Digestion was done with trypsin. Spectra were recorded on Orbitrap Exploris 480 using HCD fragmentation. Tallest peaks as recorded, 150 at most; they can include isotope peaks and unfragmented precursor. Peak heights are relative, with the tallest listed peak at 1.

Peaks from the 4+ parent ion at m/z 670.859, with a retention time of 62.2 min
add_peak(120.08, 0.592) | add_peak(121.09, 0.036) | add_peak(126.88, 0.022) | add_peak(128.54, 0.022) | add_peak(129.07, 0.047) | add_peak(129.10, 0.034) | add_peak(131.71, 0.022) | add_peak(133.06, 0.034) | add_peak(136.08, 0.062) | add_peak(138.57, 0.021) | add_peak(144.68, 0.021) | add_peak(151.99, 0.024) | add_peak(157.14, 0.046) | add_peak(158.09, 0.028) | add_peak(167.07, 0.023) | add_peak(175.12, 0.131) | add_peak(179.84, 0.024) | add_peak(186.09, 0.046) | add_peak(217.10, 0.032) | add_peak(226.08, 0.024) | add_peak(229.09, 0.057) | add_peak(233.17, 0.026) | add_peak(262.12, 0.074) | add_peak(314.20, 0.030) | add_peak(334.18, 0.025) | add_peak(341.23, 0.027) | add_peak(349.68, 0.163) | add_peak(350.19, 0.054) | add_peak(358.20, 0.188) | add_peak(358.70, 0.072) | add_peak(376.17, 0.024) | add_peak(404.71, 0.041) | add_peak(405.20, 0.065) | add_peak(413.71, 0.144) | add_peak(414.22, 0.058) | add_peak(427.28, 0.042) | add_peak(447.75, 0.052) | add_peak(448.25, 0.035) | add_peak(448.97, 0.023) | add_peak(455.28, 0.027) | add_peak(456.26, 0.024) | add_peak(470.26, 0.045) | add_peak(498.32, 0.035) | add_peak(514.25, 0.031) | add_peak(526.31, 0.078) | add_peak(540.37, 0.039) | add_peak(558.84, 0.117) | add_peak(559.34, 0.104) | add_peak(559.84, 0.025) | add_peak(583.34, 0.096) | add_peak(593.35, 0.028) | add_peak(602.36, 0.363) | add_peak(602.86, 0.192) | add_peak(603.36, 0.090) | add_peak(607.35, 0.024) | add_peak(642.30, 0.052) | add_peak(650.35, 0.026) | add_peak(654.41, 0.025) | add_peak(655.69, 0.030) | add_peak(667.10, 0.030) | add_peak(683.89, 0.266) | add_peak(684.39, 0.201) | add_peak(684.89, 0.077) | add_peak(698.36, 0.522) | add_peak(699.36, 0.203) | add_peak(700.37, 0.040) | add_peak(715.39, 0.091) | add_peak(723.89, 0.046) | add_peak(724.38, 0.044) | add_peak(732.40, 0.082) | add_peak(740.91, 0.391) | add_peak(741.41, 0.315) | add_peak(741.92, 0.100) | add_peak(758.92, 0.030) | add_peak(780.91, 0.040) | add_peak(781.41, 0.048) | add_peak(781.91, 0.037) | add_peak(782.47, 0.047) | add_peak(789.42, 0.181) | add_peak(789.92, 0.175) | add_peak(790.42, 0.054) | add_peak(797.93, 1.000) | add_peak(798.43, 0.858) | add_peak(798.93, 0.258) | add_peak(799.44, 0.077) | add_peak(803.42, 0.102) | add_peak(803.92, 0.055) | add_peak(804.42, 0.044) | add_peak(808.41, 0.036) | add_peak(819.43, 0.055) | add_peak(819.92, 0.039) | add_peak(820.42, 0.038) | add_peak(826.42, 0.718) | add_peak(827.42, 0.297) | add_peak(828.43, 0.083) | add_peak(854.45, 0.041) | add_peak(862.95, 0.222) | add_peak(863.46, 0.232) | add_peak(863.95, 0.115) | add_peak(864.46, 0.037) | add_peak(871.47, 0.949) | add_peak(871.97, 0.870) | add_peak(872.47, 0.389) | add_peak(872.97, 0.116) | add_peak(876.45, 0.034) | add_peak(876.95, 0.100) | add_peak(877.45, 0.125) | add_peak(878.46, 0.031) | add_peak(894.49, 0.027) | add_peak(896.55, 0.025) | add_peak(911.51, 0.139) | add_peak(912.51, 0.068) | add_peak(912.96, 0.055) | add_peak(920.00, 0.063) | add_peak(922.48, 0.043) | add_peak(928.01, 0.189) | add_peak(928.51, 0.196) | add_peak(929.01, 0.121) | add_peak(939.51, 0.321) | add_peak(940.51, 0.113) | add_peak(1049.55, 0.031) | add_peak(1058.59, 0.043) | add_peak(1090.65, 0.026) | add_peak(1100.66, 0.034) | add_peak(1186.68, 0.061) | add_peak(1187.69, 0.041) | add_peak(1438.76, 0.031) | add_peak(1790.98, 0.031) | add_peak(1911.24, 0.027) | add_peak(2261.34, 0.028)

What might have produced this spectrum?
ALRGGAGDQLFNNYSGFLQNLIRR, probability 99%

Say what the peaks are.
{"120.08": "F immonium", "121.09": "F immonium 13C", "129.07": "internal GA", "136.08": "Y immonium", "157.14": "a2", "158.09": "y1-17", "175.12": "y1", "186.09": "internal GGA", "229.09": "internal NN", "262.12": "internal FN", "314.20": "y2-17", "341.23": "b3", "349.68": "b8^2+", "350.19": "b8^2+ 13C", "376.17": "internal FNN", "404.71": "b9-18^2+", "405.20": "b9-17^2+", "413.71": "b9^2+", "414.22": "b9^2+ 13C", "427.28": "y3-17", "455.28": "b5", "456.26": "y11^3+", "470.26": "b10^2+", "498.32": "a6", "526.31": "b6", "540.37": "y4-17", "558.84": "y9^2+", "559.34": "y9^2+ 13C", "559.84": "y9^2+ 13C2", "583.34": "b7", "593.35": "y10-18^2+", "602.36": "y10^2+", "602.86": "y10^2+ 13C", "603.36": "y10^2+ 13C2", "654.41": "y5-17", "683.89": "y11^2+", "684.39": "y11^2+ 13C", "684.89": "y11^2+ 13C2", "698.36": "b8", "699.36": "b8 13C", "700.37": "b8 13C2", "732.40": "y12-17^2+", "740.91": "y12^2+", "741.41": "y12^2+ 13C", "741.92": "y12^2+ 13C2", "782.47": "y6-17", "789.42": "y13-17^2+", "789.92": "y13-17^2+ 13C", "790.42": "y13-17^2+ 13C2", "797.93": "y13^2+", "798.43": "a9", "799.44": "a9 13C", "808.41": "b9-18", "826.42": "b9", "827.42": "b9 13C", "828.43": "b9 13C2", "862.95": "y14-17^2+", "863.46": "y14-17^2+ 13C", "863.95": "y14-17^2+ 13C2", "864.46": "y14-17^2+ 13C3", "871.47": "y14^2+", "871.97": "y14^2+ 13C", "872.47": "y14^2+ 13C2", "872.97": "y14^2+ 13C3", "911.51": "a10", "912.51": "a10 13C", "922.48": "b10-17", "928.01": "y15^2+", "928.51": "y15^2+ 13C", "929.01": "y15^2+ 13C2", "939.51": "b10", "940.51": "b10 13C", "1049.55": "y17^2+", "1186.68": "y10-17", "1187.69": "y10-17 13C"}